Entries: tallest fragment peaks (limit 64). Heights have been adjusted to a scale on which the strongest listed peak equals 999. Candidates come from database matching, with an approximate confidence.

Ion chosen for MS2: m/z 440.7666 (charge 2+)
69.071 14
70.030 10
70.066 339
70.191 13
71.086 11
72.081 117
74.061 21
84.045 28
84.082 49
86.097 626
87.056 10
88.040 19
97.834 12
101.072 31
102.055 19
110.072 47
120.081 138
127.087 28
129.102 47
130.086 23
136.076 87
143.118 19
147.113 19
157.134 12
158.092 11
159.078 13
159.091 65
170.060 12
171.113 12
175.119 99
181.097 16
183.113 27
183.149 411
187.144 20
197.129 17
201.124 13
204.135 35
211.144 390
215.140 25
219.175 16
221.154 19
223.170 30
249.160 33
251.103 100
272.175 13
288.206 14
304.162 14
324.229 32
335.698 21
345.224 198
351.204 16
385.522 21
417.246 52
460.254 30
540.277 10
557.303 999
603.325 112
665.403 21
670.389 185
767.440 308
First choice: LPLPDGLR (prob. 0.99)
Chemical formula: C40H69N11O11
Precursor error: +1.0 ppm
Cleavages seen: 7 of 7
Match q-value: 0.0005
Order taken from the database: none
Peak annotations: 70.07 [Imm-P], 86.10 [Imm-L/I], 88.04 [Imm-D], 143.12 [internal-GL-CO], 158.09 [y1-NH3], 171.11 [internal-GL], 175.12 [y1], 183.15 [a2], 211.14 [b2], 288.21 [y2], 324.23 [b3], 335.70 [y6 2+], 345.22 [y3], 460.25 [y4], 540.28 [y5-NH3], 557.30 [y5], 670.39 [y6], 767.44 [y7]

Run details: The sample was taken from Pseudomonas aeruginosa BWHPSA046. Target proteins of the cyclophostin/cyclipostin analog inhibitor probe CyC32yne were captured from a total lysate of Pseudomonas aeruginosa PAO1 by click-chemistry activity-based protein profiling. Probe-treated lysate was compared with a DMSO control lysate by label-free proteomics. Recorded for this sample: strain: PAO1; material: total cell lysate; extract: streptavidin enrichment of desthiobiotin-clicked proteins. The digesting enzyme was trypsin. Data acquired on Q Exactive Plus. Fragments with a clear isotope pattern were recalculated as singly charged ions.